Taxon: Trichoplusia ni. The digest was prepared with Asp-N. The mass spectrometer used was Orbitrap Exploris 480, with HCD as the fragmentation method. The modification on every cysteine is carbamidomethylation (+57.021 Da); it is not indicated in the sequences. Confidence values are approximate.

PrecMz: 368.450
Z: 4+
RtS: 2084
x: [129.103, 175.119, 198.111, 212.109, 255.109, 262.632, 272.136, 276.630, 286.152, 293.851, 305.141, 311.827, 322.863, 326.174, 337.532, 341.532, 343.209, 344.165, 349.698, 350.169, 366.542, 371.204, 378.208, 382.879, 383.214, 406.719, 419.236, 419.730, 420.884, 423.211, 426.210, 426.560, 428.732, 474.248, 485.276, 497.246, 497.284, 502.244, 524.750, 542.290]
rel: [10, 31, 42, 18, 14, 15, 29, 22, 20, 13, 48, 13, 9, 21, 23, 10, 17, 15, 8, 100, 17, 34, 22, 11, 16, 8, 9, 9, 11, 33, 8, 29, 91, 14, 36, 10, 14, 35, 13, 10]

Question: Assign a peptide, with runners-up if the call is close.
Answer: DRVMLTGRHMVR - 99%

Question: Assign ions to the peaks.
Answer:
| m/z | ion |
|---|---|
| 175.12 | y1 |
| 542.29 | y4 |
| 349.70 | y5++ |
| 378.21 | y6++ |
| 428.73 | y7++ |
| 485.28 | y8++ |
| 272.14 | b2 |
| 371.20 | b3 |
| 502.24 | b4 |
| 419.73 | y7-H2O++ |
| 255.11 | b2-NH3 |
| 343.21 | a3 |
| 474.25 | a4 |

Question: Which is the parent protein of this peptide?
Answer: Protein yippee-like (LOC113508560, A0A7E5X4T3), residues 58 to 69.

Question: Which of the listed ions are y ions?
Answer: y1, y4, y5, y6, y7 and y8.